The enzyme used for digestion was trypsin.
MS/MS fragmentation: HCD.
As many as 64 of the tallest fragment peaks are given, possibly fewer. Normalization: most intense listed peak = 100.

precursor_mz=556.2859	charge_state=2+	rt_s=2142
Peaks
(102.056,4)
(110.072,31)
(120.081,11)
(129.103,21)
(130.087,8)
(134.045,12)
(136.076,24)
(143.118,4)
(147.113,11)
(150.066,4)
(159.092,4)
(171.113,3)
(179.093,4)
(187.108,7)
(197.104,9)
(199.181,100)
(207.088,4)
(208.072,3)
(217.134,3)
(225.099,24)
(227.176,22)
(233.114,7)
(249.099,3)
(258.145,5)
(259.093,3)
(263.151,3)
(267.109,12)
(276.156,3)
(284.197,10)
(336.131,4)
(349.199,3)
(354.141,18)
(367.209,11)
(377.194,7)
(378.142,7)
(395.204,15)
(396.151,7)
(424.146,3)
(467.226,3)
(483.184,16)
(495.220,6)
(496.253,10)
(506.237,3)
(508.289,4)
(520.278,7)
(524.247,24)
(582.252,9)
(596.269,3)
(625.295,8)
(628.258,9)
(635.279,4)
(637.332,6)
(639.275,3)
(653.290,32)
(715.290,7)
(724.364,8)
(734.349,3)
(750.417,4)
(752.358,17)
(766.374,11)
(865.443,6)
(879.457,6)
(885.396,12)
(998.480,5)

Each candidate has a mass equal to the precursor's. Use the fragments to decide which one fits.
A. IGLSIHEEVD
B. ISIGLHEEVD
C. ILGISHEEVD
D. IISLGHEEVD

Result: C, ILGISHEEVD. Matched b and y fragment ions: 8 for A, 6 for B, 10 for C and 8 for D.

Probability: 0.99
What each peak is: 199.181 = a2+; 110.072 = imm H; 227.176 = b2+; 354.141 = internal-SHE; 483.184 = internal-SHEE; 395.204 = internal-GISH; 134.045 = y1+; 885.396 = y8+; 284.197 = b3+; 628.258 = y5+; 396.151 = internal-HEE; 233.114 = y2+; 378.142 = internal-HEE-H2O; 715.290 = y6+; 879.457 = b8+; 495.220 = internal-HEEV; 998.480 = y9+; 258.145 = internal-GIS; 102.056 = imm E; 336.131 = internal-SHE-H2O; 750.417 = b7+; 467.226 = internal-ISHE